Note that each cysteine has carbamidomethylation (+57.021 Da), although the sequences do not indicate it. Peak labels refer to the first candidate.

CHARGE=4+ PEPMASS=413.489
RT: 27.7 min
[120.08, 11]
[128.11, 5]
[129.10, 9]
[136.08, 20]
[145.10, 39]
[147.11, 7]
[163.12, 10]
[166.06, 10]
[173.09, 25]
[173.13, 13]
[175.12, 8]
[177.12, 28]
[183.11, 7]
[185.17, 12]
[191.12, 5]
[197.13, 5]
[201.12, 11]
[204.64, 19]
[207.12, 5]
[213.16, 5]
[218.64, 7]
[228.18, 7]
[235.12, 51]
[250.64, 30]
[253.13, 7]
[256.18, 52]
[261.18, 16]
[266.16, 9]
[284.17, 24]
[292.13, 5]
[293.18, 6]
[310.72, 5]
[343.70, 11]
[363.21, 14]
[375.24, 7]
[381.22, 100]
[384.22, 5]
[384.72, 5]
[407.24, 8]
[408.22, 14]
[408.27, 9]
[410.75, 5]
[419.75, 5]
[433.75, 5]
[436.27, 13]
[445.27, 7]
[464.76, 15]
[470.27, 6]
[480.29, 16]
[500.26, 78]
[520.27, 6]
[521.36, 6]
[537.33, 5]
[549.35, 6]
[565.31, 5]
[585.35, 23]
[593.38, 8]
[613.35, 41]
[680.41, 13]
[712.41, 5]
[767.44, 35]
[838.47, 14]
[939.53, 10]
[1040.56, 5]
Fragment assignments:
mz,ion
147.11,y1
284.17,y2
381.22,y3
191.12,y3++
480.29,y4
593.38,y5
680.41,y6
767.44,y7
384.22,y7++
838.47,y8
939.53,y9
470.27,y9++
256.18,b2
177.12,b3++
500.26,b4
250.64,b4++
613.35,b5
712.41,b6
407.24,b7++
129.10,y1-H2O
266.16,y2-H2O
363.21,y3-H2O
120.08,b2-NH3++
436.27,b4-CH4SO
549.35,b5-CH4SO
433.75,b8-H2O++
1040.56,b10-H2O
228.18,a2
585.35,a5
145.10,internal TA-CO
173.09,internal TA
173.13,internal VT-CO
183.11,internal VT-H2O
185.17,internal IV-CO
197.13,internal VP
201.12,internal VT
207.12,internal PH-CO
213.16,internal IV
235.12,internal PH
ID: RVPM[Oxidation]IVTASSLVPHK
Chance of being right: 99%
Other possibilities: none
Mods: oxidation on M4; Elemental formula: C73H127N21O20S; Calculated mass: 1649.9287 Da; Explained intensity: 78%; Cleavages seen: 13 of 14; Neutral mass: 1649.927 Da

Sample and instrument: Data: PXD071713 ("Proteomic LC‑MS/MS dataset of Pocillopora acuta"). Source organism: Pocillopora acuta. Sample details: material: whole larvae (pool of 10); time: planula larva. Cleavage enzyme: trypsin. Instrument used: Q Exactive HF. Fragmentation used: HCD.